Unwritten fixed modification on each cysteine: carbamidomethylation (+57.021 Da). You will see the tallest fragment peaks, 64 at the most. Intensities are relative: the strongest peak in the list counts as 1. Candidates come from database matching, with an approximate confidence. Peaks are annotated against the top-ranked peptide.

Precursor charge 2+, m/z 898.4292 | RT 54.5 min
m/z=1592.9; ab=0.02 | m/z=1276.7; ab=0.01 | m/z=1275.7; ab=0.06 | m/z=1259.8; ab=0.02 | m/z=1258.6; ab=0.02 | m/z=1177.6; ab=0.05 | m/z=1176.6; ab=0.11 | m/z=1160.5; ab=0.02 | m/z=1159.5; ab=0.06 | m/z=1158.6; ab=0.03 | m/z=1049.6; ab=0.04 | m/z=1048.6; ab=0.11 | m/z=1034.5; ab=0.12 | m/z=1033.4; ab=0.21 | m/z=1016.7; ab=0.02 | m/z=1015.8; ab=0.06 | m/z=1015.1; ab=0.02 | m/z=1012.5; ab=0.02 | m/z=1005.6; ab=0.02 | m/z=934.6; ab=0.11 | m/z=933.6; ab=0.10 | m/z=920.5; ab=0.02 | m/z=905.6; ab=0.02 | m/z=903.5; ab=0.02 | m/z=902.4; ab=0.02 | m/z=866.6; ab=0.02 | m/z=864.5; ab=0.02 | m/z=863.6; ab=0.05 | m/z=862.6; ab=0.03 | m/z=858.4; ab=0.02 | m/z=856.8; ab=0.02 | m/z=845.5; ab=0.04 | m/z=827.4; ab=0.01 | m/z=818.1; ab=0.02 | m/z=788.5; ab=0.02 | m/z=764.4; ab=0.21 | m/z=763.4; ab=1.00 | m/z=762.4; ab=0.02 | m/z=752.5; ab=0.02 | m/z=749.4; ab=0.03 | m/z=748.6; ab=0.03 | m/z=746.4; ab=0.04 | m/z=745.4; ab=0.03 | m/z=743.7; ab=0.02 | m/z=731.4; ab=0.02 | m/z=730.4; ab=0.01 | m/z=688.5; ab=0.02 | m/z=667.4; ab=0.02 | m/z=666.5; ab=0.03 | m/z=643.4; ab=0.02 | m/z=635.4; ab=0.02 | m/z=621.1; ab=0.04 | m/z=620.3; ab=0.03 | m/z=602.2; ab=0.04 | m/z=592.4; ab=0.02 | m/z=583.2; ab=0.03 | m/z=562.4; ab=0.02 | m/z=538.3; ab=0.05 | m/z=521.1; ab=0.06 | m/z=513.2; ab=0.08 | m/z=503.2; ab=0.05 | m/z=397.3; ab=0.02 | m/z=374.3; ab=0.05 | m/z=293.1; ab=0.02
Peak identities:
538.3 y5
666.5 y7 +GA
763.4 y8 +P
933.6 y10 +GL
1048.6 y11 +D
1176.6 y12 +Q
1275.7 y13 +V
620.3 b5
748.6 b6 +Q
863.6 b7 +D
1033.4 b9 +GL
1592.9 b15
745.4 y8-H2O
746.4 y8-NH3
1158.6 y12-H2O
374.3 b3-H2O
503.2 b4-H2O
602.2 b5-H2O
731.4 b6-NH3
845.5 b7-H2O
1005.6 a9
764.4 y8 13C
864.5 b7 13C
1034.5 b9 13C
1049.6 y11 13C
1177.6 y12 13C
1276.7 y13 13C
Best match: EYVEVQDGLPGAGNYGK
Chance of being right: 0.99
PTMs: none
Molecular formula: C79H118N20O28
Precursor mass error: +0.8 ppm
Explained intensity: 72%
Bonds covered: 8 of 16
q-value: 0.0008
Precursor neutral mass: 1794.844 Da
Order not fixed by the main ion series: E1-E4, G8-L9, G11-A12, G13-Y15, G16-K17

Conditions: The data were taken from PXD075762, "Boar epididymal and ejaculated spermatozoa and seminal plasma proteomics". The specimen is from Sus scrofa domesticus. Sample conditions: strain: Pietrain; material: ejaculated spermatozoa; health: mature fertile; fraction: gel band 18; extract: SDS extraction, SDS-PAGE in-gel tryptic digest. Proteins were subjected to digestion with trypsin. Measured on LTQ Orbitrap Velos (CID). The fragment scans are low resolution (about ±0.5 m/z).